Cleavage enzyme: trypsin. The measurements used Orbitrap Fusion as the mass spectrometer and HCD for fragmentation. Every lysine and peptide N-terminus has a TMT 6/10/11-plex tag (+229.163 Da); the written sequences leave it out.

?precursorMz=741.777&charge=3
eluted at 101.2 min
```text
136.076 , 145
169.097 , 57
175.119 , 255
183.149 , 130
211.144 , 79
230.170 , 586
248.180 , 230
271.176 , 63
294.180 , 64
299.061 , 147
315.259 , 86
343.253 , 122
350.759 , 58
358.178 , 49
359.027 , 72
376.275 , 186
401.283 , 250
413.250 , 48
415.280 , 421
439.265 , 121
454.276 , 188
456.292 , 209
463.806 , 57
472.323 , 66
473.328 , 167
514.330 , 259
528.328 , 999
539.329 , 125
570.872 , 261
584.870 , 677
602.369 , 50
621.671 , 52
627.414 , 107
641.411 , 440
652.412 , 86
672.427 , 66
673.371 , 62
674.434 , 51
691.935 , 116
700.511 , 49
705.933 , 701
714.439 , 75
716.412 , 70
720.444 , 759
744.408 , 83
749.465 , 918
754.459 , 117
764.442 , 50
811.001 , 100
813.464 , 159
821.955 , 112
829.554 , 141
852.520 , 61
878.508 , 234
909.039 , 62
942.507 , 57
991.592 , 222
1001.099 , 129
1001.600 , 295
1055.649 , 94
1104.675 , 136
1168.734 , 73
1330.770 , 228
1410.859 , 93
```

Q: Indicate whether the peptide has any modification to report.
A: Yes. Modification list: oxidation on M11.

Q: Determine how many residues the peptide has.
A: The peptide is 15 residues long.

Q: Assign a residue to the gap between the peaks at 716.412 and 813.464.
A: With a residue mass of 97.053, proline (P) matches the gap of 97.052.

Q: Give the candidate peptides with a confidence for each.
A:
* LKEPELLEPLM[+15.9949]PAIR [near certain, 99%]

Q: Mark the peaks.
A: 169.097 -> PA internal, 175.119 -> y1, 183.149 -> PL-CO internal, 211.144 -> PL internal, 230.170 -> intact tag, 271.176 -> y2-NH3, 315.259 -> a1, 343.253 -> b1, 350.759 -> b2++, 358.178 -> PLM[+15.9949] internal, 415.280 -> b3++, 439.265 -> y4-NH3, 456.292 -> y4, 463.806 -> b4++, 528.328 -> b5++, 539.329 -> y5-CH4SO, 584.870 -> b6++, 641.411 -> b7++, 652.412 -> y6-CH4SO, 700.511 -> b2, 705.933 -> b8++, 716.412 -> y6, 720.444 -> prec-CH4SO+++, 749.465 -> y7-CH4SO, 754.459 -> b9++, 811.001 -> b10++, 813.464 -> y7, 829.554 -> b3, 878.508 -> y8-CH4SO, 942.507 -> y8, 991.592 -> y9-CH4SO, 1055.649 -> b5, 1104.675 -> y10-CH4SO, 1168.734 -> b6, 1330.770 -> y12-CH4SO, 1410.859 -> b8

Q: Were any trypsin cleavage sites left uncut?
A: 1 found, after K2.

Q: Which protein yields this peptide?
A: Coatomer subunit beta (betaCOP, P45437), residues 125 to 139.